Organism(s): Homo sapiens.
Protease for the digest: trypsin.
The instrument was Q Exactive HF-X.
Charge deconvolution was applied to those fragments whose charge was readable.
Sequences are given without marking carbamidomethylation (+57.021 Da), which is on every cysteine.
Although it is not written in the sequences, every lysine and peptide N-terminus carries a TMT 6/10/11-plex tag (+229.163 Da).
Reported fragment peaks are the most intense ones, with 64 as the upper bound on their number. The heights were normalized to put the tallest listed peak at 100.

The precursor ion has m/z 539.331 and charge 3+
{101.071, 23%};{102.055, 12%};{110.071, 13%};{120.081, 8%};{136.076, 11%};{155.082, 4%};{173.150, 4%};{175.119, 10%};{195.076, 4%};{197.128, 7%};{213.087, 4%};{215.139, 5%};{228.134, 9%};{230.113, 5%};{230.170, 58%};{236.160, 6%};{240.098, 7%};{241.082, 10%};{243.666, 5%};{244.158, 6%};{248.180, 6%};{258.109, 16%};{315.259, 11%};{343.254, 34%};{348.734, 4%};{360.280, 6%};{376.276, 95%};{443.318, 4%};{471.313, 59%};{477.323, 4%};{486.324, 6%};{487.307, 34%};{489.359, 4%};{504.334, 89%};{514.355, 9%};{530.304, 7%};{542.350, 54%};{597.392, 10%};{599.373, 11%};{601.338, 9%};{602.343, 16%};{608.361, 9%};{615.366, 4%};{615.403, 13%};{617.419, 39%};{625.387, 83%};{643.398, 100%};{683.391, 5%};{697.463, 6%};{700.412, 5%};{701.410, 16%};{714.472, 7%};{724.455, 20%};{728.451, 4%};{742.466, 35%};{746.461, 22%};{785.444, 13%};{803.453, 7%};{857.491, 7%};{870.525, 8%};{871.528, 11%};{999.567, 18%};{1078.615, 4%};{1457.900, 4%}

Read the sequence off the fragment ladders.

Given a precursor m/z of 539.331 and a charge of 3+, the neutral mass equals 1614.971 Da.

Stepping through the y ions from the C-terminus, beginning from water plus a proton (19.018):
y1 376.276: +357.258 = K(+229.16)
y2 504.334: +128.058 = Q
y3 617.419: +113.085 = L/I
y4 746.461: +129.042 = E
From the end of the y ladder to the whole peptide (MH+): 869.52 = a stretch that the mass alone does not identify

b series (read from the N-terminus; start 1.007, a proton):
b1 343.254: +342.247 = L/I with the terminal +229.16
b2 471.313: +128.059 = Q
b3 542.350: +71.037 = A
b4 643.398: +101.048 = T
b5 742.466: +99.068 = V
b6 870.525: +128.059 = Q
b7 999.567: +129.042 = E
Last b -> MH+ - H2O (whole peptide): 598.40 = a stretch that the mass alone does not identify

LQATVQELQK, calculated mass 1614.971 Da, is the peptide that was matched. Caveat: nothing in these steps tells L from I.

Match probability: 99%
Ions assigned: 101.07: Imm-Q, 102.06: Imm-E, 228.13: internal VQ, 230.11: internal QE-CO, 230.17: whole tag, 240.10: internal QE-H2O, 244.16: y2-NH3++, 258.11: internal QE, 315.26: a1, 343.25: b1, 376.28: y1, 443.32: a2, 471.31: b2, 486.32: y2-H2O, 504.33: y2, 514.36: a3, 542.35: b3, 615.40: a4, 617.42: y3, 625.39: b4-H2O, 643.40: b4, 714.47: a5, 724.46: b5-H2O, 728.45: y4-H2O, 742.47: b5, 746.46: y4, 857.49: y5-NH3, 870.53: b6, 999.57: b7